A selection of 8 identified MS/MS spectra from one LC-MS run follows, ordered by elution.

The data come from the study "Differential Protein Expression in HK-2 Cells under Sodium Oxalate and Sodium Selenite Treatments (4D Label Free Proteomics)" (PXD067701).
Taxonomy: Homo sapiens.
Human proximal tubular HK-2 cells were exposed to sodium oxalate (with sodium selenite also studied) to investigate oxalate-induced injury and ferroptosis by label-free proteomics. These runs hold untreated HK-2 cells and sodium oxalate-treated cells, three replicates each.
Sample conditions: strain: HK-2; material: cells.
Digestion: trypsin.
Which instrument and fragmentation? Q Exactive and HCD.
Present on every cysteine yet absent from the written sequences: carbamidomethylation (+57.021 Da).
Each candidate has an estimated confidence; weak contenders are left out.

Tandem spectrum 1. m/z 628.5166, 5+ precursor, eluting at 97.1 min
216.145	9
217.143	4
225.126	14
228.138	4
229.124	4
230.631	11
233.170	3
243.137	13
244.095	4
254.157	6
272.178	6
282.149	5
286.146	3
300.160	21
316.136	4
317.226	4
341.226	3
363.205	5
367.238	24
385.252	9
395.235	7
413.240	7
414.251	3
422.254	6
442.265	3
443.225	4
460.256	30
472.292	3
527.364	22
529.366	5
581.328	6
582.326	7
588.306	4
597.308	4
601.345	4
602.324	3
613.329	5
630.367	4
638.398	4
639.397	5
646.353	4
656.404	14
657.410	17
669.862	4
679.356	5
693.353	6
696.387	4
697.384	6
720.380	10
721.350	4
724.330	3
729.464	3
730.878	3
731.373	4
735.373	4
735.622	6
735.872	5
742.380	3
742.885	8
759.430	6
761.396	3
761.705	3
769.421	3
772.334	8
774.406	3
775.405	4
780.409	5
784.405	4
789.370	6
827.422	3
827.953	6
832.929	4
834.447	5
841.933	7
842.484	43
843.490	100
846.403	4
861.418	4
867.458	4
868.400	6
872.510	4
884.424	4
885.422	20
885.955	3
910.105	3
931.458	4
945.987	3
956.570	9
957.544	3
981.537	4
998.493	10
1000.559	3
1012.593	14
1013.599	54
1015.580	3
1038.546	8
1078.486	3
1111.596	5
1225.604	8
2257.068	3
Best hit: ISPLFGHLDMHSGAQSGPMHGFGFGLPTSR, probable, 90%
Explained intensity: 14% | Cleavages seen: 10 of 29 | Precursor neutral mass: 3137.547 Da
Annotation: 363.205 -> y3; 460.256 -> y4; 230.631 -> y4²⁺; 630.367 -> y6; 834.447 -> y8; 981.537 -> y9; 1038.546 -> y10; 588.306 -> y11²⁺; 730.878 -> y14²⁺; 910.105 -> y26³⁺; 868.400 -> b17²⁺; 443.225 -> y4-NH3; 613.329 -> y6-NH3; 759.430 -> y7-H2O; 693.353 -> y13-H2O²⁺; 731.373 -> y14²⁺ 13C
Another precursor seems to contribute: ELGIWEPLAVK [z=2] - 243.137 -> b2; 300.160 -> b3; 413.240 -> b4; 656.404 -> y6; 842.484 -> y7; 1012.593 -> y9

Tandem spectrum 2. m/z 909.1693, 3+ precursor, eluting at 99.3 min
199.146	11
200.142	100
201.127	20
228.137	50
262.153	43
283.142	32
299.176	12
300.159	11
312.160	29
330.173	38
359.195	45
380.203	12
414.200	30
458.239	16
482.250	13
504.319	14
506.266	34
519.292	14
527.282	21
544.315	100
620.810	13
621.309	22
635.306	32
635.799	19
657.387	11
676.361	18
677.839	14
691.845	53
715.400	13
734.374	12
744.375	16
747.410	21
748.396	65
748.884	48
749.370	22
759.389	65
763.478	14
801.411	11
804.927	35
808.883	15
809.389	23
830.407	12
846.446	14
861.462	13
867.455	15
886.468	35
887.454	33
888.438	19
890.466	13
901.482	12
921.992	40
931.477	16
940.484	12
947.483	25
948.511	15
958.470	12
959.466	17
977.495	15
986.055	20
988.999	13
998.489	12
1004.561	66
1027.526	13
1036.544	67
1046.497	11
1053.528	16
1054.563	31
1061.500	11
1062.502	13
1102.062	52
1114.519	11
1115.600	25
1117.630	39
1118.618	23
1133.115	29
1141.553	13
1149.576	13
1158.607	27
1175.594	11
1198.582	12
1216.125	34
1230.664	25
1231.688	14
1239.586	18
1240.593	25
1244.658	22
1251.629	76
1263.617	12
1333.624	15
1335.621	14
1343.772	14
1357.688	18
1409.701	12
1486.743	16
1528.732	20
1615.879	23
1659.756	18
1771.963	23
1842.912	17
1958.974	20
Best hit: LSEMPQTHHHALLLLGTVAGIFPDK, secure, 99%
Explained intensity: 26% | Cleavages seen: 14 of 24 | Precursor neutral mass: 2724.486 Da
Annotation: 359.195 -> y3; 506.266 -> y4; 676.361 -> y6; 747.410 -> y7; 1004.561 -> y10; 1117.630 -> y11; 1343.772 -> y13; 1133.115 -> y21²⁺; 201.127 -> b2; 330.173 -> b3; 1061.500 -> b9; 635.306 -> b11²⁺; 691.845 -> b12²⁺; 748.396 -> b13²⁺; 804.927 -> b14²⁺; 861.462 -> b15²⁺; 940.484 -> b17²⁺; 312.160 -> b3-H2O; 931.477 -> b17-H2O²⁺; 228.137 -> int. VAG; 1062.502 -> b9 13C

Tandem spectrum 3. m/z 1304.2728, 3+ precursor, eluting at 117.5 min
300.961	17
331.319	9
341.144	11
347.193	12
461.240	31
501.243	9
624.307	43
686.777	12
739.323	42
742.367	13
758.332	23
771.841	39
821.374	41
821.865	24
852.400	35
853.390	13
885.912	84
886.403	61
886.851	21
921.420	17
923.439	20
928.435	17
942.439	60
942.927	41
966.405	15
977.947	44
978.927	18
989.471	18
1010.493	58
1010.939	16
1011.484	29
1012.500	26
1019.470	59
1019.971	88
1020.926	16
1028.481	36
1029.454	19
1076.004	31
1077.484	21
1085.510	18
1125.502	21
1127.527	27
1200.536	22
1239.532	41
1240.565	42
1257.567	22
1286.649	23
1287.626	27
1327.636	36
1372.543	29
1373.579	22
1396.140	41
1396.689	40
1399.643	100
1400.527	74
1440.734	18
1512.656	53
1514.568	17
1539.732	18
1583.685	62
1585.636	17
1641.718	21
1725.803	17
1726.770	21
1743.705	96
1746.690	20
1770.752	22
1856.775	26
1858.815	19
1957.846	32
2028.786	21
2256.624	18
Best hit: (-17.03)-QGDQPVRCGQFDGLVELATICALCNDSALDYNEAK, probable, 90%
Explained intensity: 35% | Cleavages seen: 13 of 34 | Precursor neutral mass: 3909.797 Da
Annotation: 347.193 -> y3; 461.240 -> y4; 624.307 -> y5; 739.323 -> y6; 852.400 -> y7; 923.439 -> y8; 1010.493 -> y9; 1125.502 -> y10; 1239.532 -> y11; 1512.656 -> y13; 1583.685 -> y14; 1743.705 -> y15; 1957.846 -> y17; 1725.803 -> b31²⁺; 1019.470 -> b19-NH3²⁺; 1076.004 -> b20-NH3²⁺; 1327.636 -> b24-H2O²⁺; 341.144 -> int. DQP; 1019.971 -> b19-NH3²⁺ 13C

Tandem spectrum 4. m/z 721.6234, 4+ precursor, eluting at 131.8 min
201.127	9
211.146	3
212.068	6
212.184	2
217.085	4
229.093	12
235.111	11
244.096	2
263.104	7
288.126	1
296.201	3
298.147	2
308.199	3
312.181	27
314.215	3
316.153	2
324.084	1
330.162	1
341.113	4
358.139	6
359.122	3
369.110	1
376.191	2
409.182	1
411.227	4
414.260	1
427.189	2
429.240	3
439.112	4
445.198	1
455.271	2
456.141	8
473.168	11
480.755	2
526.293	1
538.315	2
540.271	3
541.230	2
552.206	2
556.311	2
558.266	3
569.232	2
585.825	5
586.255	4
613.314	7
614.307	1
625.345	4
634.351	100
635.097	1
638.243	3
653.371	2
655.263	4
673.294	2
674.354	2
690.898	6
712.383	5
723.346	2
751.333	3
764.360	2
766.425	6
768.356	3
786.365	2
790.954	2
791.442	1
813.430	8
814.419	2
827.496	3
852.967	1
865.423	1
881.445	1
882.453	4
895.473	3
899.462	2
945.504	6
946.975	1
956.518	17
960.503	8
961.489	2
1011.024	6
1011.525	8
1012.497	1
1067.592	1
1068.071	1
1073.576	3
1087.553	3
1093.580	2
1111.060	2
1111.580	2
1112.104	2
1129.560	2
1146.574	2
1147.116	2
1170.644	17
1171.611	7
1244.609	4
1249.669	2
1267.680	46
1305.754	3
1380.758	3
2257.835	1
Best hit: DFLSEASIMGQFDHPNVIHLEGVVTK, probable, 90%
Explained intensity: 10% | Cleavages seen: 8 of 25 | Precursor neutral mass: 2882.464 Da
Annotation: 1305.754 -> y12; 653.371 -> y12²⁺; 852.967 -> y15²⁺; 945.504 -> y17²⁺; 1011.024 -> y18²⁺; 674.354 -> y18³⁺; 1111.060 -> y20²⁺; 1146.574 -> y21²⁺; 263.104 -> b2; 376.191 -> b3; 235.111 -> a2; 1011.525 -> y18²⁺ 13C

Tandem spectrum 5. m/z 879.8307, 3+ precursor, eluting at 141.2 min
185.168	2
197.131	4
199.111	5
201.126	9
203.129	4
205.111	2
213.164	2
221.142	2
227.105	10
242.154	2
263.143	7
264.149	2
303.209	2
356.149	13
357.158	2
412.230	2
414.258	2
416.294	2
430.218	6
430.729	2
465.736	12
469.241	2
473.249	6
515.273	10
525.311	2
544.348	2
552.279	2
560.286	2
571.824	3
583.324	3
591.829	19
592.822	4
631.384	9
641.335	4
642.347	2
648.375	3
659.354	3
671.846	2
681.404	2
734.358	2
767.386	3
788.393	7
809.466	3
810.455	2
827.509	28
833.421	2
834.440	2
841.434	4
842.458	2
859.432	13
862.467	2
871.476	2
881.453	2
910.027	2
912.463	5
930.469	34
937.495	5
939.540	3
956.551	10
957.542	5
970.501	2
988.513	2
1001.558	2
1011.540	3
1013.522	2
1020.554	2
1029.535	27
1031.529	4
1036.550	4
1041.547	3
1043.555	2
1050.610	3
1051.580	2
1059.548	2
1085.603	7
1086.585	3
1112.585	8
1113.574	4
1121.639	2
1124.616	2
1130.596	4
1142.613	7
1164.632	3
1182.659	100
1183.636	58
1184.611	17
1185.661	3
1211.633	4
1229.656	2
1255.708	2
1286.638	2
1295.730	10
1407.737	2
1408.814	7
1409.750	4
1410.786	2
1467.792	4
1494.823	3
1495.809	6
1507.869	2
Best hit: TVPVFESVEAAVLLPEEPVSQLGVK, secure, 99%
Explained intensity: 42% | Cleavages seen: 15 of 24 | Precursor neutral mass: 2636.470 Da
Annotation: 303.209 -> y3; 416.294 -> y4; 544.348 -> y5; 631.384 -> y6; 827.509 -> y8; 414.258 -> y8²⁺; 956.551 -> y9; 1085.603 -> y10; 1182.659 -> y11; 591.829 -> y11²⁺; 1295.730 -> y12; 648.375 -> y12²⁺; 1408.814 -> y13; 1507.869 -> y14; 939.540 -> y18²⁺; 201.126 -> b2; 988.513 -> b9; 1059.548 -> b10; 1130.596 -> b11; 1229.656 -> b12; 1164.632 -> y11-H2O; 583.324 -> y11-NH3²⁺; 1112.585 -> y21-NH3²⁺; 970.501 -> b9-H2O; 1041.547 -> b10-H2O; 1211.633 -> b12-H2O; 242.154 -> int. AAV; 356.149 -> int. PEE; 473.249 -> int. PVFE; 525.311 -> int. PVSQL

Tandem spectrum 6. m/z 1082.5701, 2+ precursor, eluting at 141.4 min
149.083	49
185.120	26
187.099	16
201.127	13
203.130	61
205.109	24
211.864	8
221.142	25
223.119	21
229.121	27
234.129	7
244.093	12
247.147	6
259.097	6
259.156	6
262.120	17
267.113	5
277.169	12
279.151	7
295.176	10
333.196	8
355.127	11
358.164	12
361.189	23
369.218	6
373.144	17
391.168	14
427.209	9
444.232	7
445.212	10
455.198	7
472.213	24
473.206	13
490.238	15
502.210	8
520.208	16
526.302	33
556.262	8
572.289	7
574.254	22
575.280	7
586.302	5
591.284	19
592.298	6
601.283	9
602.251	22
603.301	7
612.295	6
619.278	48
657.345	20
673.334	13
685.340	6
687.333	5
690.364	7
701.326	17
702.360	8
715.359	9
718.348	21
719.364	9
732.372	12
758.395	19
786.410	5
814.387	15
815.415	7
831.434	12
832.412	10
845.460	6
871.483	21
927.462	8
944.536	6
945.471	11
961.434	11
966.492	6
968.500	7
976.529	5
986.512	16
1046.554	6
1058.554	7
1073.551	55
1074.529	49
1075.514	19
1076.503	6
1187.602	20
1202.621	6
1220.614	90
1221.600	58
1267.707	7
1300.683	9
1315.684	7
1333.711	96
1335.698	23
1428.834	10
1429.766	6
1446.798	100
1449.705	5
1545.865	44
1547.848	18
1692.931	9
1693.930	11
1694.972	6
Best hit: VEENFVILFSDLTMHELK, secure, 99%
Explained intensity: 47% | Cleavages seen: 12 of 17 | Precursor neutral mass: 2163.126 Da
Annotation: 526.302 -> y4; 657.345 -> y5; 758.395 -> y6; 871.483 -> y7; 986.512 -> y8; 1220.614 -> y10; 1333.711 -> y11; 1446.798 -> y12; 1545.865 -> y13; 1692.931 -> y14; 968.500 -> y16²⁺; 229.121 -> b2; 358.164 -> b3; 472.213 -> b4; 619.278 -> b5; 718.348 -> b6; 831.434 -> b7; 1315.684 -> y11-H2O; 1429.766 -> y12-NH3; 602.251 -> b5-NH3; 701.326 -> b6-NH3; 201.127 -> a2; 591.284 -> a5; 1073.551 -> precursor-H2O²⁺; 361.189 -> int. NFV; 391.168 -> int. ENF; 490.238 -> int. ENFV; 520.208 -> int. EENF; 1693.930 -> y14 13C

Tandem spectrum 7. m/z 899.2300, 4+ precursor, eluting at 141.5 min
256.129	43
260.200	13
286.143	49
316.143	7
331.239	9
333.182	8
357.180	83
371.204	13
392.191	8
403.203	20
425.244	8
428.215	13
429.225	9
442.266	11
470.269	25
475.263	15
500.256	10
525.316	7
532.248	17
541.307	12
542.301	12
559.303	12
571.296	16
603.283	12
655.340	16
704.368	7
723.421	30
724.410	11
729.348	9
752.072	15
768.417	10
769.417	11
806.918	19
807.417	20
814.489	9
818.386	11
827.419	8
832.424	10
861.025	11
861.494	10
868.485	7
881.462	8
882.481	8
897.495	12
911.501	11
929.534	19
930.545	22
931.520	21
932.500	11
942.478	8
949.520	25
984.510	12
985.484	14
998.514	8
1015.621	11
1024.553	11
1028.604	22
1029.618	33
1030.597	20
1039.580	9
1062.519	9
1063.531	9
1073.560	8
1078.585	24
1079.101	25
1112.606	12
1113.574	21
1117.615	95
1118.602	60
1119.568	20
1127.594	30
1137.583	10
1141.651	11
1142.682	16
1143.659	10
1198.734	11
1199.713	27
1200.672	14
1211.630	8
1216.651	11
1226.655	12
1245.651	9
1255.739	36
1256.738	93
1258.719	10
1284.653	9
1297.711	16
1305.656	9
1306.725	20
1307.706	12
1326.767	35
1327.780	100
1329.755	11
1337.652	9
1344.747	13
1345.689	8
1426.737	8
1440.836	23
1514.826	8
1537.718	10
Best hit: (+42.01)-AAAFEASGALAAVATAMPAEHVAVQVPAPEPTPGPVR, probable, 90%
Explained intensity: 22% | Cleavages seen: 14 of 36 | Precursor neutral mass: 3592.891 Da
Annotation: 525.316 -> y5; 723.421 -> y7; 949.520 -> y9; 475.263 -> y9²⁺; 1117.615 -> y11; 559.303 -> y11²⁺; 1216.651 -> y12; 1344.747 -> y13; 1514.826 -> y15; 1024.553 -> y20²⁺; 1211.630 -> y24²⁺; 1113.574 -> y34³⁺; 256.129 -> b3; 403.203 -> b4; 532.248 -> b5; 603.283 -> b6; 818.386 -> b9; 931.520 -> y9-H2O; 932.500 -> y9-NH3
Another precursor seems to contribute: DVAAIAGGLVDAEALVALK [z=2] - 260.200 -> y2; 286.143 -> b3; 357.180 -> b4; 655.340 -> b8; 929.534 -> y9; 1028.604 -> y10; 1255.739 -> y13; 1326.767 -> y14

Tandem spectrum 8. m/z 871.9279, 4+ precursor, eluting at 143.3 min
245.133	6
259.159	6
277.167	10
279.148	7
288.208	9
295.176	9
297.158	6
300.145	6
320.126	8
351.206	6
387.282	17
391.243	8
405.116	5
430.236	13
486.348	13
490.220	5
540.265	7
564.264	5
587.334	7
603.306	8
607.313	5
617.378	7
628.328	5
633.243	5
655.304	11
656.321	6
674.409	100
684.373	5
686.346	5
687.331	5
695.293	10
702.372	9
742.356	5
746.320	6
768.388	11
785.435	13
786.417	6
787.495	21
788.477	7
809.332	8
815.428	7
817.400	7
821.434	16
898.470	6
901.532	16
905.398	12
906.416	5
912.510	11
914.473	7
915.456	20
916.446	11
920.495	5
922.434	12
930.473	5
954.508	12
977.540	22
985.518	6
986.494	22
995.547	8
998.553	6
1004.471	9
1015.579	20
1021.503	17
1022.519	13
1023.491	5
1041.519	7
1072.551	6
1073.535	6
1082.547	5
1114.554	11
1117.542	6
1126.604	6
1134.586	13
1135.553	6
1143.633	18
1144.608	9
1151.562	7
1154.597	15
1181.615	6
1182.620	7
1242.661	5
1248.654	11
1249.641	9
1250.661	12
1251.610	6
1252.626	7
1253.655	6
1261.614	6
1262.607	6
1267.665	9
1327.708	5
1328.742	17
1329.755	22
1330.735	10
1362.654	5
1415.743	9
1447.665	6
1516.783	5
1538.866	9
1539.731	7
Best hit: GFDPFMNLVIDECVEMATSGQQNNIGMVVIR, probable, 90%
Explained intensity: 40% | Cleavages seen: 17 of 30 | Precursor neutral mass: 3483.682 Da
Annotation: 288.208 -> y2; 486.348 -> y4; 617.378 -> y5; 674.409 -> y6; 787.495 -> y7; 901.532 -> y8; 1015.579 -> y9; 1143.633 -> y10; 1328.742 -> y12; 1415.743 -> y13; 1516.783 -> y14; 320.126 -> b3; 695.293 -> b6; 809.332 -> b7; 922.434 -> b8; 1021.503 -> b9; 1134.586 -> b10; 998.553 -> y9-NH3; 1126.604 -> y10-NH3; 915.456 -> y17-H2O²⁺; 905.398 -> b8-NH3; 1004.471 -> b9-NH3; 1117.542 -> b10-NH3; 702.372 -> int. PFMNLV; 1329.755 -> y12 13C